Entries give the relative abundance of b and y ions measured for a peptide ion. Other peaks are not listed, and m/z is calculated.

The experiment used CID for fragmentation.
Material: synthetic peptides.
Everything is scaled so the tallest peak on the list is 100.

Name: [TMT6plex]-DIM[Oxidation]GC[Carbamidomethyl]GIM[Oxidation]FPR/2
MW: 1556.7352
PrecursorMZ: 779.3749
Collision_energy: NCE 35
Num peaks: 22
272.172 16 y2
340.183 1 y5++
345.197 100 b1
419.240 20 y3
458.281 46 b2
550.738 3 y9++
566.276 15 y4
605.317 27 b3
607.280 6 y10++
662.338 11 b4
679.360 14 y5
736.381 39 y6
822.369 17 b5
879.390 18 b6
896.412 10 y7
953.433 44 y8
992.474 25 b7
1100.469 27 y9
1139.510 21 b8
1213.553 46 y10
1286.578 32 b9
1383.631 10 b10

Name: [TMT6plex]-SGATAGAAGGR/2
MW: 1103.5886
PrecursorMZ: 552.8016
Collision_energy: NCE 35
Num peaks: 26
175.119 16 y1
216.122 4 y5++
232.140 2 y2
244.632 5 y6++
280.151 3 y7++
289.162 24 y3
317.202 36 b1
330.675 1 y8++
360.199 21 y4
366.193 2 y9++
374.224 22 b2
394.704 10 y10++
431.236 25 y5
445.261 43 b3
488.258 64 y6
546.308 91 b4
559.295 18 y7
617.346 53 b5
660.342 54 y8
674.367 87 b6
731.379 17 y9
745.404 92 b7
788.401 83 y10
816.441 100 b8
873.463 41 b9
930.484 66 b10

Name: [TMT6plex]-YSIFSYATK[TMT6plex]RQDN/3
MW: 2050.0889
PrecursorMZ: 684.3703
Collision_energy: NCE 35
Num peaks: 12
393.234 40 b1
480.266 40 b2
593.350 100 b3
656.346 40 y9++
729.881 20 y10++
740.418 60 b4
760.432 100 b9++
827.450 60 b5
829.939 60 y12++
838.482 20 b10++
990.513 20 b6
1061.551 20 b7

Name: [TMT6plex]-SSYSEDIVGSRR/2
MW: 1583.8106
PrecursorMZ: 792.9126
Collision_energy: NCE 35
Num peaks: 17
317.202 2 b1
404.234 2 b2
475.274 2 y4
567.298 5 b3
634.815 5 y11++
654.330 5 b4
687.426 73 y6
705.857 37 b11++
783.372 71 b5
802.453 10 y7
898.399 100 b6
1011.483 5 b7
1018.528 2 y9
1110.552 10 b8
1167.573 2 b9
1254.605 2 b10
1410.706 73 b11

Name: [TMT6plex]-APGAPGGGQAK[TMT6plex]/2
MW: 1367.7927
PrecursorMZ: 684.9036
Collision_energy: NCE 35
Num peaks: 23
301.207 43 b1
376.276 13 y1
398.260 2 b2
422.248 49 y7++
447.313 11 y2
455.282 8 b3
457.766 6 y8++
486.277 1 y9++
526.319 44 b4
534.804 59 y10++
575.371 3 y3
623.371 4 b5
632.393 7 y4
689.414 6 y5
737.414 2 b7
746.436 9 y6
794.436 2 b8
843.489 84 y7
914.526 6 y8
922.494 5 b9
971.547 5 y9
993.531 5 b10
1068.600 100 y10

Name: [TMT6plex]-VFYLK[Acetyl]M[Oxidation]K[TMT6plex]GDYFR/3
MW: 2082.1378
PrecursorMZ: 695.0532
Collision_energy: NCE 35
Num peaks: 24
322.187 2 y2
329.239 13 b1
461.784 2 b5++
476.307 8 b2
485.251 100 y3
507.782 4 y6++
535.301 2 b6++
581.300 2 y7++
600.278 2 y4
639.370 8 b3
657.299 5 y5
666.353 6 y8++
713.930 7 b7++
722.895 3 y9++
742.441 2 b8++
752.454 9 b4
799.954 75 b9++
804.426 5 y10++
877.961 26 y11++
881.486 15 b10++
922.560 20 b5
955.020 16 b11++
1014.557 2 y6
1069.595 1 b6

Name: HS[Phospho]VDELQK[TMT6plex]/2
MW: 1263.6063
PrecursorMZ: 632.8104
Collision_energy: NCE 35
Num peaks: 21
260.084 2 b4++
305.065 15 b2
324.605 3 b5++
373.734 4 y4++
376.276 100 y1
381.147 11 b6++
404.133 7 b3
431.248 9 y5++
445.176 61 b7++
480.782 6 y6++
504.334 73 y2
519.160 40 b4
564.281 16 y7++
617.418 82 y3
648.203 22 b5
746.461 39 y4
761.287 33 b6
861.488 39 y5
889.345 31 b7
960.556 31 y6
1127.555 9 y7

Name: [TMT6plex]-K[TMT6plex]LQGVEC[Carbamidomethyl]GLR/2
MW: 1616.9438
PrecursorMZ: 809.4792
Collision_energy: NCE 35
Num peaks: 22
288.203 3 y2
345.224 4 y3
492.834 12 b5++
505.255 98 y4
557.355 22 b6++
587.428 81 b1
634.298 16 y5
637.371 31 b7++
665.881 58 b8++
700.512 33 b2
722.423 62 b9++
733.366 10 y6
790.388 48 y7
828.571 37 b3
885.592 19 b4
918.446 29 y8
984.661 35 b5
1031.530 89 y9
1113.703 100 b6
1273.734 5 b7
1330.755 18 b8
1443.839 47 b9

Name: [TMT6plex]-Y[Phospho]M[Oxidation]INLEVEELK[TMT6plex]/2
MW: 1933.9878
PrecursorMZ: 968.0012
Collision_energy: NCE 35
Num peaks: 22
376.276 85 y1
473.200 29 b1
488.282 2 y6++
489.360 78 y2
601.845 2 y8++
618.402 78 y3
620.235 18 b2
733.319 19 b3
747.445 81 y4
846.513 100 y5
847.362 61 b4
960.446 22 b5
975.556 43 y6
1088.640 47 y7
1089.489 80 b6
1188.557 43 b7
1202.683 55 y8
1315.767 21 y9
1317.600 45 b8
1446.642 41 b9
1462.802 14 y10
1559.727 44 b10

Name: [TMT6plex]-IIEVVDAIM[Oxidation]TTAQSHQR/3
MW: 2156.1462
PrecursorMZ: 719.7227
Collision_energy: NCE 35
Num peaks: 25
303.178 16 y2
414.210 5 y7++
440.236 21 y3
456.338 11 b2
464.733 11 y8++
527.268 53 y4
538.251 21 y9++
585.381 26 b3
594.793 16 y10++
630.312 26 y11++
655.327 47 y5
684.449 63 b4
687.825 42 y12++
726.364 32 y6
783.518 26 b5
786.894 5 y14++
827.412 47 y7
898.545 58 b6
907.957 11 y16++
928.460 84 y8
969.582 100 b7
992.025 32 b16++
1075.495 47 y9
1082.666 58 b8
1229.701 11 b9

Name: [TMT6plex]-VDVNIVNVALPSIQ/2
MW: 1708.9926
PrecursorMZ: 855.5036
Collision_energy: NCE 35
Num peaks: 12
444.245 36 y4
557.329 8 y5
628.366 6 y6
727.435 1 y7
770.461 5 b5
841.478 2 y8
869.529 5 b6
940.546 2 y9
983.572 3 b7
1082.641 19 b8
1153.678 16 b9
1266.742 100 y12